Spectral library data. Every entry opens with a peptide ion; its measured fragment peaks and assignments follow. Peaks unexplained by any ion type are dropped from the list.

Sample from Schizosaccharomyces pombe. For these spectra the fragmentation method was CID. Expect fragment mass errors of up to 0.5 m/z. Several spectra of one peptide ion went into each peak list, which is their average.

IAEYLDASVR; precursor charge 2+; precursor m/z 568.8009
314.20	13	b3
361.20	30	y3
432.30	29	y4
477.40	40	b4
547.40	100	y5
548.30	20	y5 13C
559.90	50	p-H2O++
590.40	21	b5
660.40	61	y6
776.40	14	b7
823.40	72	y7
934.50	23	y8-H2O or a9
952.40	78	y8
953.60	13	y8 13C
1023.50	15	y9
Estimated confidence: 99%

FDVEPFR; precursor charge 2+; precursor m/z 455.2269
175.10	2	y1
235.10	12	a2
263.10	36	b2
322.20	2	y2
324.30	5	y5++
334.20	2	a3
344.20	2	b3-H2O
362.20	11	b3
419.30	74	y3
420.30	7	y3 13C
446.40	20	p-H2O++
463.20	3	a4
473.30	9	b4-H2O
491.20	18	b4
492.30	2	b4 13C
548.30	52	y4
549.30	7	y4 13C
647.40	100	y5
648.40	15	y5 13C
762.40	8	y6
Estimated confidence: 99%

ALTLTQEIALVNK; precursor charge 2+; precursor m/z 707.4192
261.20	31	y2
360.30	31	y3
473.40	59	y4
544.40	40	y5
606.50	29	y11-H2O++
615.40	21	y11++
657.50	20	y6
671.70	62	y12++
698.50	100	p-H2O++
786.40	19	y7
852.50	20	b8-H2O
870.50	26	b8
871.60	19	b8 13C
914.50	23	y8
941.50	45	b9
997.60	12	y9-H2O
1015.50	37	y9
1036.50	28	b10-H2O
1054.60	43	b10
1153.50	95	b11
1267.60	18	b12
Estimated confidence: 99%

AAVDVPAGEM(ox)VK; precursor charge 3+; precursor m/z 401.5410
290.20	17	y5++
365.10	19	y7-H2O++
374.50	100	y7++
423.80	18	y8++
456.20	17	b5
530.80	34	y10++
553.20	18	b6
579.40	46	y5
Estimated confidence: 99%